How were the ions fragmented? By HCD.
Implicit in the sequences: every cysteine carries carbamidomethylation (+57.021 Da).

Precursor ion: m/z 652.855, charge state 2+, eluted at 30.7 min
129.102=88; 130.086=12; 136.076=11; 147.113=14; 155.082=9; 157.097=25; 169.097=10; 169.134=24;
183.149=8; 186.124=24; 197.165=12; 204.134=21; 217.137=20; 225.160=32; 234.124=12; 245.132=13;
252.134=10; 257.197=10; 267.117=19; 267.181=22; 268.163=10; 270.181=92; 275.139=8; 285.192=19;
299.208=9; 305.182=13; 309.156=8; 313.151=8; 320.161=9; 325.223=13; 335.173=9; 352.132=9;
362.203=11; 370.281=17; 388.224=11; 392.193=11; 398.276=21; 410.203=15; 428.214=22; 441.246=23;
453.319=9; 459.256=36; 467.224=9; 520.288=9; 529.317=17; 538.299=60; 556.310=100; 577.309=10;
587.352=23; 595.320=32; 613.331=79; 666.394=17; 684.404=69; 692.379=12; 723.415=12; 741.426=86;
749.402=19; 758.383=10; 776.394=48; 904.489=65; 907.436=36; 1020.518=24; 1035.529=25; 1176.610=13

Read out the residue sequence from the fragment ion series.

Precursor record: m/z 652.855 | charge 2+ | neutral mass 1303.695 Da.

y-ion ladder, read starting at the C-terminus, from H2O plus a proton (19.018):
y1 147.113: +128.095 = K
y2 204.134: +57.021 = G
y3 305.182: +101.048 = T
y4 362.203: +57.021 = G
y5 459.256: +97.053 = P
y6 556.310: +97.054 = P
y7 613.331: +57.021 = G
y8 776.394: +163.063 = Y
y9 907.436: +131.042 = M
y10 1020.518: +113.082 = L/I
y(n) 1176.610: +156.092 = tentatively R, or G + V, order unknown
Last y -> MH+ (whole peptide): 128.09 = K

b series read N-terminus first; origin at a proton (1.007):
b2 186.124: +185.117 = tentatively G + K, order unknown
b3 285.192: +99.068 = V
b4 398.276: +113.084 = L/I
b5 529.317: +131.041 = M
b6 692.379: +163.062 = Y
b7 749.402: +57.023 = G

Joining the ladders at b 186.124 and y 1176.610: 57.02 = G

The matched peptide is KGVLMYGPPGTGK, calculated mass 1303.696 Da. The masses do not tell L from I, so that choice is not read from the ladders.

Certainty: almost certain, 99%
Peaks accounted for: 129.102 (y1-H2O), 130.086 (y1-NH3), 136.076 (immonium Y), 147.113 (y1), 155.082 (internal-GP), 157.097 (internal-GV), 169.097 (b2-NH3), 186.124 (b2), 204.134 (y2), 217.137 (internal-LM-CO), 245.132 (internal-LM), 252.134 (internal-GPP), 257.197 (a3), 267.181 (b3-H2O), 268.163 (b3-NH3), 270.181 (internal-GVL), 285.192 (b3), 305.182 (y3), 309.156 (internal-GPPG), 313.151 (internal-PGTG), 352.132 (internal-MYG), 362.203 (y4), 370.281 (a4), 398.276 (b4), 410.203 (internal-PPGTG), 441.246 (y5-H2O), 459.256 (y5), 529.317 (b5), 538.299 (y6-H2O), 556.310 (y6), 595.320 (y7-H2O), 613.331 (y7), 692.379 (b6), 749.402 (b7), 758.383 (y8-H2O), 776.394 (y8), 907.436 (y9), 1020.518 (y10), 1176.610 (y12)